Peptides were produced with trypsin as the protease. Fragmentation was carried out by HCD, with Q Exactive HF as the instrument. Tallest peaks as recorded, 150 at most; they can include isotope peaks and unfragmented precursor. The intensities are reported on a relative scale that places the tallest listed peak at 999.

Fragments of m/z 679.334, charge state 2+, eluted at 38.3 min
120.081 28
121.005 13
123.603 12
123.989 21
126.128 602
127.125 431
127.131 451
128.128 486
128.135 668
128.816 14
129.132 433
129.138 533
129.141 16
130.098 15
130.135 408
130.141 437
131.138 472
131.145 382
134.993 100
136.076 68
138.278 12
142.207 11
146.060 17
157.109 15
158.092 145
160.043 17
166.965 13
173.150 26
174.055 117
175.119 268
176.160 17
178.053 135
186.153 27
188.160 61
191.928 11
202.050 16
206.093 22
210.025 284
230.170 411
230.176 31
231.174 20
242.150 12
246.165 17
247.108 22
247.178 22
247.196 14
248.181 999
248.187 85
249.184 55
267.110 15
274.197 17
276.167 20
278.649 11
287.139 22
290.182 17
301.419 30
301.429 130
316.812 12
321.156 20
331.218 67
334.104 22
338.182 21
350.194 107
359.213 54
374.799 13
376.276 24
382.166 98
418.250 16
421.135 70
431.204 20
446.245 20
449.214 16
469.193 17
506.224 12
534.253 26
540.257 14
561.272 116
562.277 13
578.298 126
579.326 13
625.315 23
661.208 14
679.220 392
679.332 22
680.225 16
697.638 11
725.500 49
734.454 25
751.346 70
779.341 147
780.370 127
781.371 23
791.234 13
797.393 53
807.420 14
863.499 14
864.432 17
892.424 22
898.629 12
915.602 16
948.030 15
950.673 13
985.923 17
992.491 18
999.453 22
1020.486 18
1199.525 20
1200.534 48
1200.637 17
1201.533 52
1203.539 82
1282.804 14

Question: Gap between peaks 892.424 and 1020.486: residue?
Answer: The spacing of 128.062 matches glutamine (Q), whose residue mass is 128.059.

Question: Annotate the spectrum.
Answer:
  126.13 reporter
  127.13 reporter
  127.13 reporter
  128.13 reporter
  128.14 reporter
  129.13 reporter
  129.14 reporter
  129.14 reporter
  130.14 reporter
  130.14 reporter
  131.14 reporter
  131.15 reporter
  136.08 imm Y
  157.11 y1-H2O
  158.09 y1-NH3
  175.12 y1
  230.17 cleaved tag
  231.17 cleaved tag M+1
  321.16 y2-NH3
  331.22 a1
  338.18 y2
  359.21 b1
  418.25 a2
  421.14 int(SDW(diox))
  446.25 b2
  449.21 y3-NH3
  561.27 b3
  562.28 b3 M+1
  579.33 y4
  679.33 p^2
  751.35 a4
  779.34 b4
  780.37 y5-NH3
  781.37 y5-NH3 M+1
  797.39 y5
  864.43 a5
  892.42 b5
  992.49 a6
  999.45 y7
  1020.49 b6

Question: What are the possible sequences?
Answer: (tmt)-ESDW(diox)LQYR - 0.90

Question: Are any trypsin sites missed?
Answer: No missed cleavages.

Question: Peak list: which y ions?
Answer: y1, y2, y4, y5 and y7.

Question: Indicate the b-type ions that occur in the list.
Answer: b1, b2, b3, b4, b5 and b6.

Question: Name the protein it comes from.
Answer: Amphiphysin (Amph, Q7TQF7), residues 661 to 668 (not unique: other genes encoding it, 1).